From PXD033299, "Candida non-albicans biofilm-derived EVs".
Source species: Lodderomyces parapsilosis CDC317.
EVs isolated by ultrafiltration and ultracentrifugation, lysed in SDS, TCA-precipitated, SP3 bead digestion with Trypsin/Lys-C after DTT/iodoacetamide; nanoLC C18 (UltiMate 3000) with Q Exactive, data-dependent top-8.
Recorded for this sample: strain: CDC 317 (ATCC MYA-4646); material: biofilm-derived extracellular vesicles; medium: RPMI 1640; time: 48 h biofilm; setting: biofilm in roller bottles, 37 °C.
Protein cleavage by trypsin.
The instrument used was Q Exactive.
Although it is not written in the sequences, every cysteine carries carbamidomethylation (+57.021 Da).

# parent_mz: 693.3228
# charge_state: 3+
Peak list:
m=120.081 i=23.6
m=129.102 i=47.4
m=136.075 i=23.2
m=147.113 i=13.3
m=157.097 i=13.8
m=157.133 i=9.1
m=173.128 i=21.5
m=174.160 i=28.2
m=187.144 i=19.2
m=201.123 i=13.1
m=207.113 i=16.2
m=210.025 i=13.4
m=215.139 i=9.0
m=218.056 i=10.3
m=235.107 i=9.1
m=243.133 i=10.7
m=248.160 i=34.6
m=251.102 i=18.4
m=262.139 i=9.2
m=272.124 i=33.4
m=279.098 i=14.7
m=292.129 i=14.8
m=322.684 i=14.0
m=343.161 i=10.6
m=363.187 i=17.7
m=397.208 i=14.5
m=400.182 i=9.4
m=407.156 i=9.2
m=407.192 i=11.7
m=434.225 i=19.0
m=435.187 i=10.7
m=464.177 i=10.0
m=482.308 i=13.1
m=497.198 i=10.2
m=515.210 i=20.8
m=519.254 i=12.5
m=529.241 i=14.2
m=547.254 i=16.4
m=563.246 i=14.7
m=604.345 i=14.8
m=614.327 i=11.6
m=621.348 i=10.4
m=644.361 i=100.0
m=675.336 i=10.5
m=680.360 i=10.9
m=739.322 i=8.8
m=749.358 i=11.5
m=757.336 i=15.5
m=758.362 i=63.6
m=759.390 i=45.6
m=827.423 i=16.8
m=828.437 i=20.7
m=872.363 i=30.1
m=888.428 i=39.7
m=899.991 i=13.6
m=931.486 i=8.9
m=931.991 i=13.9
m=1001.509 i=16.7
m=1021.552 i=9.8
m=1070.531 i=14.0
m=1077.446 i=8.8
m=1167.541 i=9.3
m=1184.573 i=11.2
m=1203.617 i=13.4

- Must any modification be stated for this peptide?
  No modification to report.

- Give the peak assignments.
  129.102 a2
136.075 immonium Y
147.113 y1
157.097 b2
215.139 internal EL-CO
243.133 internal EL
248.160 y2
251.102 internal DY-CO
272.124 b3
279.098 internal DY
292.129 internal YQ
322.684 y6++
363.187 y3
397.208 internal DPLA
407.156 internal DYQ
407.192 a4
434.225 y4
435.187 b4
515.210 internal PGGSSE
563.246 b5
644.361 y6
749.358 y15-H2O++
758.362 y15++
759.390 y7
888.428 y8
1001.509 y9
1077.446 b11

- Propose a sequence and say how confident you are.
  GVDYQPGGSSELEDPLADTK (confident)

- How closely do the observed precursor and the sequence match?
  -1.1 ppm, based on a calculated m/z of 693.3235.

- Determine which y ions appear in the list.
  y1, y2, y3, y4, y6, y7, y8, y9 and y15.